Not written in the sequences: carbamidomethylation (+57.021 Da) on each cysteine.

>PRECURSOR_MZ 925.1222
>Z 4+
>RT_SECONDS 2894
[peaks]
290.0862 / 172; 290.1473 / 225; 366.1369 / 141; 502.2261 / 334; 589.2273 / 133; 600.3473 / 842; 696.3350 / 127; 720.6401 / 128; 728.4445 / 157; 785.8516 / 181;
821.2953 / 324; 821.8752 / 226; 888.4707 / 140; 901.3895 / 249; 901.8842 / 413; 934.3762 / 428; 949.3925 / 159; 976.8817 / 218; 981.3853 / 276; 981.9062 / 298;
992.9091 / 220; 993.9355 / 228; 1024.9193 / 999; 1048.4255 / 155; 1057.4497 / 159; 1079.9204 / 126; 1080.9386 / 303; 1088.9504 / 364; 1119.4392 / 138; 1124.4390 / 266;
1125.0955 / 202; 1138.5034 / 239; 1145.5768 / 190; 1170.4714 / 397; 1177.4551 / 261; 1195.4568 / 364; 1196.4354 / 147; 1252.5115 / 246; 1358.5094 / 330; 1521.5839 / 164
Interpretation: KCQCDELCTYYQSCCADYM(ox)EQCKPQVTR
Match confidence: probable, 90%
Modified residues: oxidation on M19
Theoretical neutral mass: 3696.4540 Da
Bonds covered: 12 of 27
Interpreted peaks:
ion	m/z
b9-18^2+	589.2273
y5	600.3473
y6	728.4445
y12^2+	785.8516
b6	821.2953
y7	888.4707
y14^2+	901.3895
y14^2+ iso1	901.8842
b7	934.3762
y16^2+	1024.9193
y17^2+	1088.9504
y9	1145.5768
y18^2+	1170.4714
b9-18	1177.4551
b9	1195.4568
b10	1358.5094
b11	1521.5839

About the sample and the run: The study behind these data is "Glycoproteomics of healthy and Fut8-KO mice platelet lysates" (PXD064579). The analysed material came from Mus musculus. Conditions of this sample: material: platelet lysate; extract: HILIC glycopeptide enrichment of tryptic peptides. Peptides were generated by digestion with trypsin. Instrument used: Orbitrap Exploris 480. Fragmentation used: HCD.